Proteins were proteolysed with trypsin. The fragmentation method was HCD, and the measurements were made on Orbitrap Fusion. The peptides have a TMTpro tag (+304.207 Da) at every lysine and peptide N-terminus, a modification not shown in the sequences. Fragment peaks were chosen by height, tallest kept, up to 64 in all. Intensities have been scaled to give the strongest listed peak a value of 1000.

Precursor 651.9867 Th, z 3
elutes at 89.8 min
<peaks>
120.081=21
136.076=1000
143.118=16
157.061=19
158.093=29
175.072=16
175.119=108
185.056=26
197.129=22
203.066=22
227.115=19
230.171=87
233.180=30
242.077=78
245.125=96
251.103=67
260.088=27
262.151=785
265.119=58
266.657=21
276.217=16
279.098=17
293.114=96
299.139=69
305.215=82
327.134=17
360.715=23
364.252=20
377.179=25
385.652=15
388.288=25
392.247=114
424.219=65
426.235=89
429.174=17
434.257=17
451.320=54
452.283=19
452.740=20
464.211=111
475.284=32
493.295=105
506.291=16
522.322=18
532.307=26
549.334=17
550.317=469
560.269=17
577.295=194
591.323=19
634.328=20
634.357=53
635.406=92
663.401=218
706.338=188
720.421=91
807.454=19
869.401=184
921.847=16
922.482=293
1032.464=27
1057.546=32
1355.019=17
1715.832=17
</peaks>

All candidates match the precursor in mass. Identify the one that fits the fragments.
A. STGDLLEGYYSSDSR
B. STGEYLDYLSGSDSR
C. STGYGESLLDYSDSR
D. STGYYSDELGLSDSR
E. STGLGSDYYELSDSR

E: STGLGSDYYELSDSR. For the b and y ions, the match counts are 7 for A, 7 for B, 7 for C, 9 for D and 15 for E.

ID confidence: very strong, 99%
Peak identities: 136.076 is imm Y; 158.093 is y1-17; 175.072 is internal-SD-28; 175.119 is y1; 185.056 is internal-SD-18; 203.066 is internal-SD; 242.077 is internal-GSD-18; 245.125 is y2-17; 251.103 is internal-DY-28; 260.088 is internal-GSD; 262.151 is y2; 265.119 is internal-YE-28; 279.098 is internal-DY; 293.114 is internal-YE; 299.139 is internal-YY-28; 305.215 is tag ion; 327.134 is internal-YY; 364.252 is a1; 377.179 is y3; 392.247 is b1; 464.211 is y4; 475.284 is b2-18; 493.295 is b2; 522.322 is a3; 532.307 is b3-18; 550.317 is b3; 560.269 is y5-17; 577.295 is y5; 635.406 is a4; 663.401 is b4; 706.338 is y6; 720.421 is b5; 807.454 is b6; 869.401 is y7; 922.482 is b7; 1032.464 is y8